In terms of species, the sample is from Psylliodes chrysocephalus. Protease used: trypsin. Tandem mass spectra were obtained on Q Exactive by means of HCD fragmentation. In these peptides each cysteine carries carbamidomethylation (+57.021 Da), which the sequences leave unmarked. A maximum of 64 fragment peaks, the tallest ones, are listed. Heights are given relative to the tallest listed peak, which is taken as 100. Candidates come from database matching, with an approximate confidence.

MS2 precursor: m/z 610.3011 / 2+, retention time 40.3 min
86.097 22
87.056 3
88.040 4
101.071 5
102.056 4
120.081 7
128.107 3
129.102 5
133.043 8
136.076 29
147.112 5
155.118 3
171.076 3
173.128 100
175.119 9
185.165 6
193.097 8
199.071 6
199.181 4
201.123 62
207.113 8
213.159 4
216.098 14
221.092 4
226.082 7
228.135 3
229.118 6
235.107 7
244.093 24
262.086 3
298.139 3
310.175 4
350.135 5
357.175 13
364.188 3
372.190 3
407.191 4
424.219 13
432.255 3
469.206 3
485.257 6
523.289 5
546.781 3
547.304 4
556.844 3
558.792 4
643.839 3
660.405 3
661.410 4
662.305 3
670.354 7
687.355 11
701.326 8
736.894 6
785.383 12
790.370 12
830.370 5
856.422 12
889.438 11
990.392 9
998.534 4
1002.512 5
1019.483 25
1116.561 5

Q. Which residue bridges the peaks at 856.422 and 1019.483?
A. The gap is 163.061, which matches tyrosine (Y), residue mass 163.063.

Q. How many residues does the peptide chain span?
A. Peptide length = 10 residues.

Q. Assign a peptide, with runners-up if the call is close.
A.
#1 TVYADFVNYK: 0.99

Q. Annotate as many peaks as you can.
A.
mz,ion
147.112,y1
310.175,y2
424.219,y3
523.289,y4
670.354,y5
785.383,y6
856.422,y7
1019.483,y8
201.123,b2
364.188,b3
129.102,y1-H2O
407.191,y3-NH3
173.128,a2
207.113,int(YA-CO)
235.107,int(YA)
350.135,int(YAD)
87.056,imm. N
88.040,imm. D
120.081,imm. F
136.076,imm. Y